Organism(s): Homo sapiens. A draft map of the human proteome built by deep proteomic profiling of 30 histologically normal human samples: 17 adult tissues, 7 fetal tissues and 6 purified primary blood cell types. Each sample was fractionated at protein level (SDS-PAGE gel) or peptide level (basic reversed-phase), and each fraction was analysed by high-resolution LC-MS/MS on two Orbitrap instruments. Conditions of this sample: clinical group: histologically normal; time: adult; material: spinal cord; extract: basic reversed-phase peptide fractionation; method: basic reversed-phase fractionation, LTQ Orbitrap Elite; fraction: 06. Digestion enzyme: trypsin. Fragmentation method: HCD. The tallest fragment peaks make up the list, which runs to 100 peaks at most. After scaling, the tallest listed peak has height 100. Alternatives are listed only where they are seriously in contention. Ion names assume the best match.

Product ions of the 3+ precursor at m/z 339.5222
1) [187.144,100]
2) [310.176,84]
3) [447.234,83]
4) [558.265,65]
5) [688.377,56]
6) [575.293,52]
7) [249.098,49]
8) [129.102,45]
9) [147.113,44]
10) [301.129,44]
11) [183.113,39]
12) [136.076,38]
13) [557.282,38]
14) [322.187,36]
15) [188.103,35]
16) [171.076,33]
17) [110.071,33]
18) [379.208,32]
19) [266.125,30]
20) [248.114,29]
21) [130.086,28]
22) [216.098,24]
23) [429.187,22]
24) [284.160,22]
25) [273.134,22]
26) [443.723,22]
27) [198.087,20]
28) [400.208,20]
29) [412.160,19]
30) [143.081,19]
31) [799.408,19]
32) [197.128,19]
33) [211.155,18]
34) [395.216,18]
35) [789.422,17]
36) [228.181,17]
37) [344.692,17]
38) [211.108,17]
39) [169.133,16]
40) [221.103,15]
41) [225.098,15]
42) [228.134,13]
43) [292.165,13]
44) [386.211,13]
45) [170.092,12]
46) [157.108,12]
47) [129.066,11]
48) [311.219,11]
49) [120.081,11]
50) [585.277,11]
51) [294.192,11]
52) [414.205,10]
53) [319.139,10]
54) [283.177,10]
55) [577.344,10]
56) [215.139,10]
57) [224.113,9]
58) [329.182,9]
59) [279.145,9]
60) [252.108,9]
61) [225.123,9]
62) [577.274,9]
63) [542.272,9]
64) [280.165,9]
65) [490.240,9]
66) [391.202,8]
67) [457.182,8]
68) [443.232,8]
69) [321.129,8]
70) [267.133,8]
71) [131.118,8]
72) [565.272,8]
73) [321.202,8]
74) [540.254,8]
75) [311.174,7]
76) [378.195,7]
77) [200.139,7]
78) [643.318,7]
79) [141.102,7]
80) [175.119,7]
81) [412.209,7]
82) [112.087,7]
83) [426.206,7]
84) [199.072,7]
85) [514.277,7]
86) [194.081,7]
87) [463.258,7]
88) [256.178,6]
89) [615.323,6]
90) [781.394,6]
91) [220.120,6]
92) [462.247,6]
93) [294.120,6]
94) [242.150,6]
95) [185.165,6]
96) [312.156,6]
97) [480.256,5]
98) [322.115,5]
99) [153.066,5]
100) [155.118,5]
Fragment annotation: y1+ +K 147.113; y2+ +Y 310.176; y3+ +H 447.234; y4+ +Q 575.293; y5+ +L 688.377; y5++ 344.692; y6+ +T 789.422; y6++ 395.216; b2+ +LN 228.134; b3+ +T 329.182; y1-H2O+ 129.102; y1-NH3+ 130.086; y2-H2O+ 292.165; y4-H2O+ 557.282; y4-NH3+ 558.265; y6-H2O++ 386.211; y7-H2O++ 443.232; y7-NH3++ 443.723; b2-NH3+ 211.108; b3-H2O+ 311.174; b3-NH3+ 312.156; a2+ 200.139; int(LQH) 379.208; int(QHY) 429.187; int(TLQH) 480.256; int(LQHY) 542.272; immonium H 110.071; immonium Y 136.076
Top candidate: LNTLQHYK
Certainty: 99%
Mods: none | Elemental formula: C46H73N13O13 | Calculated monoisotopic mass: 1015.5451 Da | Intensity explained: 43% | Observed mass: 1015.545 Da